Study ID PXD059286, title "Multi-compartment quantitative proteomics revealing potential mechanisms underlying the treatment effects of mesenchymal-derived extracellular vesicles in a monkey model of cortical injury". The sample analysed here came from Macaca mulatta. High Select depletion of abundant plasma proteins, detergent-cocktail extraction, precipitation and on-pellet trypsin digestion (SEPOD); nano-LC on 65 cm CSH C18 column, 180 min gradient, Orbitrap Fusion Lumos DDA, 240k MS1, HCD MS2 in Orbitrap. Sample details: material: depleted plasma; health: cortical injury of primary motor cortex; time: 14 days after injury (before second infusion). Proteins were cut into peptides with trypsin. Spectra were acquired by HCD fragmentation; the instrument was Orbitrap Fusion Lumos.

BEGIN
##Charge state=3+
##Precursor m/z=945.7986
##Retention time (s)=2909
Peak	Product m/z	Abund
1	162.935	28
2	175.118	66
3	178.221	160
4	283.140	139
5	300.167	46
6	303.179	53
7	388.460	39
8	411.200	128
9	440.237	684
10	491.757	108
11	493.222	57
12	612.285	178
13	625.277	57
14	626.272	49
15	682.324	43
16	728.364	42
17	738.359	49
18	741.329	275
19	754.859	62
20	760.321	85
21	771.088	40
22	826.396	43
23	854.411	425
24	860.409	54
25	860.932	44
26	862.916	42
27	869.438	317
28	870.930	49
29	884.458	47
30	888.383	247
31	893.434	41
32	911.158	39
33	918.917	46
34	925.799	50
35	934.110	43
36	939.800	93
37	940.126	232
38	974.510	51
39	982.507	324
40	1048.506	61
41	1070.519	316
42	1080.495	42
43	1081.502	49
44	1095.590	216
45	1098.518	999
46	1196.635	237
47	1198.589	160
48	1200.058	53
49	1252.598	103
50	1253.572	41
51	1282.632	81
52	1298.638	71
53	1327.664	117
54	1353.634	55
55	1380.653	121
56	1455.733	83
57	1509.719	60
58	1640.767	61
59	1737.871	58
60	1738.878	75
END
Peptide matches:
1. SGQSEDRQPLPGQQMTLKIEGDHGAR (99%)
Precursor mass error: +0.4 ppm; Share of listed intensity explained: 78%; Neutral mass: 2834.374 Da; Stretches of unproven order: S1-R7, P11-G12, G21-D22, G24-A25
Marked peaks: 175.12 y1 +R | 303.18 y3 +GA | 440.24 y4 +H | 612.29 y6 +GD | 741.33 y7 +E | 854.41 y8 +I | 982.51 y9 +K | 491.76 y9++ | 1095.59 y10 +L | 1196.64 y11 +T | 1455.73 y13 +QM | 1737.87 y16 +PGQ | 869.44 y16++ | 974.51 y18++ +PL | 760.32 b7 | 888.38 b8 +Q | 493.22 b9++ +P | 1098.52 b10 +L | 1252.60 b12 +PG | 1380.65 b13 +Q | 754.86 b14++ +Q | 1198.59 b22++ | 860.93 y16-NH3++ | 1081.50 b10-NH3 | 1070.52 a10 | 939.80 precursor-H2O+++ | 940.13 precursor-NH3+++ | 283.14 int(PGQ) | 411.20 int(PGQQ) | 1738.88 y16 isotope